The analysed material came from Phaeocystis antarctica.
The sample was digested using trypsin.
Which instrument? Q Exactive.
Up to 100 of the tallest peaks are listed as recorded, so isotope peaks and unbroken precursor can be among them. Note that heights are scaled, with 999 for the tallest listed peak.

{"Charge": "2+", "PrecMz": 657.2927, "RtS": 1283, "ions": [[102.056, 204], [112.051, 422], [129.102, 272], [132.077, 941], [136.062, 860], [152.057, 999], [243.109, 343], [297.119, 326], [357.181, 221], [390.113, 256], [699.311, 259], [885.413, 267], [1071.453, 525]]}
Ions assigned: 699.31: y5, 885.41: y7, 243.11: b2, 129.10: y1-H2O, 297.12: b3-NH3
Match: NQADSVC(cam)YQTK
Confidence: very likely
Also possible: none
PTMs: carbamidomethylation on C7; Monoisotopic mass: 1312.5718 Da; Cleavages seen: 3 of 10; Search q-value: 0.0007; From protein: Chaperone protein DnaK (dnaK, G9FI63); Location: 531-541